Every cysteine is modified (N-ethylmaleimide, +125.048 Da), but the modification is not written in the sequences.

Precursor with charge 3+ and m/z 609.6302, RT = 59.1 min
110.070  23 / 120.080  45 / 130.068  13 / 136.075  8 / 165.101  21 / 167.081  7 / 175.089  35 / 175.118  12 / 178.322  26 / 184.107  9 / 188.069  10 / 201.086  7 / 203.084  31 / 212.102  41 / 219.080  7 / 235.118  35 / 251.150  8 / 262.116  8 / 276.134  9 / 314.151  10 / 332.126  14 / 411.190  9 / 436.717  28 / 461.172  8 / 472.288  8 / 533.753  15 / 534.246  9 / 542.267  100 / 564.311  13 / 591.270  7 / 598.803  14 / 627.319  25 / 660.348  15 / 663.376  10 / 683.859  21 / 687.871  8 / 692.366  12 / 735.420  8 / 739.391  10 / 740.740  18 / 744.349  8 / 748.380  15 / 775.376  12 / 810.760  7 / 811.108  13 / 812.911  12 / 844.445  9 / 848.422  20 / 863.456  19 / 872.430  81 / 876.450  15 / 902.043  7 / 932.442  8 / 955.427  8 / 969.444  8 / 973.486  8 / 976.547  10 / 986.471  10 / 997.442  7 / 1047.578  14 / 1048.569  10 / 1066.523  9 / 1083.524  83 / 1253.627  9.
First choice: MAEELGLPNPDEMRPK
Chance of being right: 0.99
Next best: none
Modifications: none
Elemental formula: C77H127N21O26S2
Calculated monoisotopic mass: 1825.8703 Da
Bond coverage: 11 of 15
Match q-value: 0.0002
Observed mass: 1825.869 Da
Assignments: y5 (660.348), y6 (775.376), y7 (872.430), y7++ (436.717), y8 (986.471), y9 (1083.524), y9++ (542.267), y10++ (598.803), y11 (1253.627), y11++ (627.319), y12++ (683.859), y13++ (748.380), y14++ (812.911), y15++ (848.422), b2 (203.084), b3 (332.126), b4 (461.172), y8-NH3 (969.444), y9-NH3++ (533.753), a2 (175.089), int PN-CO (184.107), int AE (201.086), int PN (212.102)
Looks chimeric with: FQPHTPNPATRPQNVGIHAIEVYSPLR [z=5] - y1 (175.118), b2 (276.134), y4 (472.288), y7 (863.456), y8 (976.547), y9 (1047.578)

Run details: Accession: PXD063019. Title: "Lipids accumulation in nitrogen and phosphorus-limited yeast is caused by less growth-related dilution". The study's record names Yarrowia lipolytica and Rhodotorula toruloides. Enzymatic digestion was performed using trypsin. Fragmentation was carried out by HCD.